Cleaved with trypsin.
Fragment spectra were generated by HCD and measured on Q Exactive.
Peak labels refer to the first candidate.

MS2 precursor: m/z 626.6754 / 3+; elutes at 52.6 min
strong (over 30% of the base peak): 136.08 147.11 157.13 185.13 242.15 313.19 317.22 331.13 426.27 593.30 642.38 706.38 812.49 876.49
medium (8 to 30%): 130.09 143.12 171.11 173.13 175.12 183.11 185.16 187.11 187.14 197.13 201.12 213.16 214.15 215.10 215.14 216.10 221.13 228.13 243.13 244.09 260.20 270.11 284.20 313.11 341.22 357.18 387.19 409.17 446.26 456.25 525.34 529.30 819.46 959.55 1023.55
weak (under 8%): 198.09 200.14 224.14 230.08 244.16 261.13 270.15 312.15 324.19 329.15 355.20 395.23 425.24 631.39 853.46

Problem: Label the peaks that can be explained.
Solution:
876.49: y8
157.13: a2
812.49: y8-CH4SO
313.19: b3
642.38: y6-CH4SO
185.13: b2
593.30: y5
242.15: int. LQ
147.11: y1
706.38: y6
317.22: y3
331.13: int. DNT
426.27: b4
130.09: y1-NH3
1023.55: y9
446.26: y4
959.55: y9-CH4SO
529.30: y5-CH4SO
341.22: int. QLV
819.46: y7
187.11: int. VD-CO
143.12: int. GL-CO
213.16: int. LV
171.11: int. GL
214.15: int. LQ-CO
313.11: int. DNT-H2O
185.16: int. LV-CO
215.10: int. VD
260.20: y2
216.10: int. NT
525.34: b5
284.20: int. GLL
456.25: int. QLVD
198.09: int. NT-H2O
230.08: int. DN
261.13: int. LM(ox)
329.15: int. VDN

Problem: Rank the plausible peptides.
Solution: ALQLVDNTFGLLM(ox)EGLK (very strong)

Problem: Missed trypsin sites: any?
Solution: It has none.

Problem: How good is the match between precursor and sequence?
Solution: The calculated value is m/z 626.6729, and the resulting error is +4.0 ppm.